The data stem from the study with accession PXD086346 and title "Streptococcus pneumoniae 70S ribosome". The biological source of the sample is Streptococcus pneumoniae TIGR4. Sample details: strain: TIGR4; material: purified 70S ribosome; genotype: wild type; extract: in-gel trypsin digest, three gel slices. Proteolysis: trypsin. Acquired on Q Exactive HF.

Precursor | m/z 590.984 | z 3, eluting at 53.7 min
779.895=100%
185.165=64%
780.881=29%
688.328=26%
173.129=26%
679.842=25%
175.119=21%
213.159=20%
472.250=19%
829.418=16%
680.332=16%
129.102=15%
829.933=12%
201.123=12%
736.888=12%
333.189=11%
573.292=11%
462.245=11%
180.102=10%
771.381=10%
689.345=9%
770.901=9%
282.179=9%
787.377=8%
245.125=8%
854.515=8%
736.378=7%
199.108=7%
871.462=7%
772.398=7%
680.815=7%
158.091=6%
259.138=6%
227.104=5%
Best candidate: IVSISVNDRVPEEASR
Assignment confidence: confident, 99%
Runners-up: none found
Modifications: none | Share of listed intensity explained: 71% | Backbone bonds with an ion: 8 of 15
Explained peaks:
779.895=100% <y(14)^2>
185.165=64% <a(2)>
780.881=29% <unassigned>
688.328=26% <y(6)>
173.129=26% <int. SI-28>
679.842=25% <y(12)^2>
175.119=21% <y(1)>
213.159=20% <b(2)>
472.250=19% <y(8)^2>
829.418=16% <y(15)^2>
680.332=16% <unassigned>
129.102=15% <unassigned>
829.933=12% <unassigned>
201.123=12% <int. SI>
736.888=12% <unassigned>
333.189=11% <y(3)>
573.292=11% <unassigned>
462.245=11% <unassigned>
180.102=10% <unassigned>
771.381=10% <y(14)-17^2>
689.345=9% <unassigned>
770.901=9% <y(14)-18^2>
282.179=9% <b(3)-18>
787.377=8% <unassigned>
245.125=8% <y(2)-17>
854.515=8% <unassigned>
736.378=7% <y(13)^2>
199.108=7% <int. PE-28>
871.462=7% <unassigned>
772.398=7% <unassigned>
680.815=7% <unassigned>
158.091=6% <y(1)-17>
259.138=6% <unassigned>
227.104=5% <int. PE>